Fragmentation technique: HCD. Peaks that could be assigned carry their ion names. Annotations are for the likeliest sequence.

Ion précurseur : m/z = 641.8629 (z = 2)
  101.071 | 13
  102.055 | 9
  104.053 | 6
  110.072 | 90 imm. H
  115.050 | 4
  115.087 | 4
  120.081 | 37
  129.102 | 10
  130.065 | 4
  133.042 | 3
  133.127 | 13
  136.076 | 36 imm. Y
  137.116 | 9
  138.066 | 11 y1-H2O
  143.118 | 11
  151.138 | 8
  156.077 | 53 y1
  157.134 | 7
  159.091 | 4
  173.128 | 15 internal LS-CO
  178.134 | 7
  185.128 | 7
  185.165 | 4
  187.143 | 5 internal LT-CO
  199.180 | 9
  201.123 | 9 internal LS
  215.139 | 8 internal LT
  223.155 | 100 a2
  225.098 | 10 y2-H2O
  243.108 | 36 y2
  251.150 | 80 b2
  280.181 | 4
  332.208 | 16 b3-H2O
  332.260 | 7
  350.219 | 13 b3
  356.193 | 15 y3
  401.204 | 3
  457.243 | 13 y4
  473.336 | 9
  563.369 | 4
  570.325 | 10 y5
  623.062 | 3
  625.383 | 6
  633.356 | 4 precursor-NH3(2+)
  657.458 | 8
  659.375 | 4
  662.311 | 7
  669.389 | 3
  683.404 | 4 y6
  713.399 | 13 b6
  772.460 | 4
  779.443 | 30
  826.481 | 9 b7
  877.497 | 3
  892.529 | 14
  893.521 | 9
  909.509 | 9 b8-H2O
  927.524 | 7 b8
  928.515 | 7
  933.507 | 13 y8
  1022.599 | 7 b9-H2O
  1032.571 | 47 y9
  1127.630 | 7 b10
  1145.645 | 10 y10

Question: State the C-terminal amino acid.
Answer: Histidine, i.e. H.

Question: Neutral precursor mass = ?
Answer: With 1.00728 as the proton mass, (m/z − 1.00728) × 2 = 1281.711 Da.

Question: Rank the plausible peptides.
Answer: HIVSYLLTLSH
Estimated confidence: very strong, 99%

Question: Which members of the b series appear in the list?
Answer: b2, b3, b6, b7, b8 and b10.

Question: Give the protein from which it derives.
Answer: Probable arginine--tRNA ligase, mitochondrial (RARS2, Q5T160), residues 520 to 530.